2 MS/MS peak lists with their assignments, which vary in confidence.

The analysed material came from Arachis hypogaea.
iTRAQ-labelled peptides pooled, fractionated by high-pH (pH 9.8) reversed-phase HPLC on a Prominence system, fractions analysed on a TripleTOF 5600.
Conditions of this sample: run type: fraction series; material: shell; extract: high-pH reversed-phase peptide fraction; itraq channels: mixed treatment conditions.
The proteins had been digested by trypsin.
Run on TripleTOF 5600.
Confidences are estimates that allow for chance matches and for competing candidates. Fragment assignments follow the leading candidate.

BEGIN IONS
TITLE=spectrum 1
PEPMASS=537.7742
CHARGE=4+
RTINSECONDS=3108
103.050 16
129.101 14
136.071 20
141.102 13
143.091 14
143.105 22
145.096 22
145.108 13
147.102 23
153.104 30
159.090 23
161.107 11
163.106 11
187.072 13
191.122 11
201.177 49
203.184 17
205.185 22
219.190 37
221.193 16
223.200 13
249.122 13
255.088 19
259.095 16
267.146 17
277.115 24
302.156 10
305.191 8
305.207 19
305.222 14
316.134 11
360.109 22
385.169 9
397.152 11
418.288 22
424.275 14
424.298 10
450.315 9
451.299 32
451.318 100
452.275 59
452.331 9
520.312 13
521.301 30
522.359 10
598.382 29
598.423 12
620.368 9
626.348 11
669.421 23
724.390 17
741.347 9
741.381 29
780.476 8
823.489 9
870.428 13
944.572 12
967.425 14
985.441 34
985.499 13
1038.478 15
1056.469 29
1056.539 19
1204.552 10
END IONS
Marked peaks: 451.318 (y1), 452.275 (b1), 985.441 (b6), 521.301 (b2-H2O), 598.382 (y2), 741.381 (b4), 1056.469 (b7), 669.421 (y3), 1038.478 (b7-H2O), 967.425 (b6-H2O), 870.428 (b5), 626.348 (b3)
Candidate sequences:
  [+304.2054]-FSSDQ[+0.9840]N[+0.9840]AFFEAFK[+304.2054]: 0.80
  [+304.2054]-FSSDQN[+0.9840]AFFEAFK[+304.2054] with an M+1 precursor: 0.10
  [+304.2054]-FSSDQ[+0.9840]NAFFEAFK[+304.2054] with an M+1 precursor: 0.10

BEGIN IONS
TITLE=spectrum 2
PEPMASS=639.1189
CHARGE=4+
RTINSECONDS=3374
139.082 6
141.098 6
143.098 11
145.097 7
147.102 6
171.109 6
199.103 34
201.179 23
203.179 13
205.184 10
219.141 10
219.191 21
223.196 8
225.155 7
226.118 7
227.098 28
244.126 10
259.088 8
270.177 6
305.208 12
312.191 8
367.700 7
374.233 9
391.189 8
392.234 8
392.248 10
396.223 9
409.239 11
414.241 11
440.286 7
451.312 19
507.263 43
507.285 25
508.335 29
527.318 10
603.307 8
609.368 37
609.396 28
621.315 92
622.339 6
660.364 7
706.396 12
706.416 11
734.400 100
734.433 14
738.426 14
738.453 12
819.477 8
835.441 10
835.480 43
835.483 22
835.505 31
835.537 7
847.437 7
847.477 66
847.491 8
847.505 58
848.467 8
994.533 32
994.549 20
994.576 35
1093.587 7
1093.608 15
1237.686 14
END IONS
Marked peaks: 734.400 (b4), 621.315 (b3), 847.477 (b5), 507.263 (b2), 609.368 (y9++), 508.335 (y2), 609.396 (y3), 835.483 (y5), 994.549 (b6), 451.312 (y1), 1093.608 (b7), 738.426 (y4), 1237.686 (b9), 409.239 (y5-H2O++), 392.248 (b1), 244.126 (internal-VSG), 603.307 (b3-H2O), 226.118 (internal-VSG-H2O)
Candidate sequences:
  [+304.2054]-SN[+0.9840]NLLFVSGVLGLVPETGK[+304.2054]: 0.80
  [+304.2054]-SNN[+0.9840]LLFVSGVLGLVPETGK[+304.2054]: 0.15